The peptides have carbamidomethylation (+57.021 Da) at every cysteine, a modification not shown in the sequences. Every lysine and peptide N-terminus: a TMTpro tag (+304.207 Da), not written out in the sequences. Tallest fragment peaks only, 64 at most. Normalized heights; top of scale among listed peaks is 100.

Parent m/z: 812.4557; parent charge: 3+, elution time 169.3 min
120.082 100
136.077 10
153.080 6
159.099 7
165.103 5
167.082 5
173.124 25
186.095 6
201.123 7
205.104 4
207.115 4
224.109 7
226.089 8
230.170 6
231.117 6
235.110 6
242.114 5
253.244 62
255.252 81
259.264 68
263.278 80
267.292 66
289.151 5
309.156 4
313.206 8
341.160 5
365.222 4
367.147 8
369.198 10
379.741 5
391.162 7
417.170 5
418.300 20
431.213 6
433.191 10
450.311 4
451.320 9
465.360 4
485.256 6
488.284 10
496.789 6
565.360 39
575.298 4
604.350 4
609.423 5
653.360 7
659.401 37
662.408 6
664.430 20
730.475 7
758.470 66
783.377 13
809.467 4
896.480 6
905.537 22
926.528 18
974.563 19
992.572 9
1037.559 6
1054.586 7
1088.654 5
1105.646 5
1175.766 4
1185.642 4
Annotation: 451.320 [y(1) +K] | 565.360 [y(2) +N] | 664.430 [y(3) +V] | 926.528 [y(5) +DF] | 1054.586 [y(6) +Q] | 418.300 [b(1) +L] | 659.401 [b(4) +PSG] | 758.470 [b(5) +V] | 905.537 [b(6) +F] | 992.572 [b(7) +S] | 1105.646 [b(8) +L] | 1037.559 [y(6)-NH3] | 974.563 [b(7)-H2O] | 730.475 [a(5)] | 242.114 [int PSG] | 391.162 [int FQD] | 120.082 [immonium F]
Peptide call: LPSGVFSLEFQDFVNK [99%]
PTMs: only the fixed ones
Chemical formula: C102[13C]14H177N21[15N]4O31
Explained intensity: 38%
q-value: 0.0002
Neutral mass: 2434.345 Da
Order not shown by the fragments: P2-G4, E9-F10, D12-F13

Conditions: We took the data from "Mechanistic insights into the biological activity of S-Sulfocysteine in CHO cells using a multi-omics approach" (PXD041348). The sample was prepared from Cricetulus griseus. Conditions of this sample: run type: fraction series; strain: CHO-K1 GS; material: cells; extract: tryptic peptides, high pH reversed-phase fraction; fraction: fraction 4. The enzyme used for digestion was trypsin. The mass spectrometer was timsTOF Pro.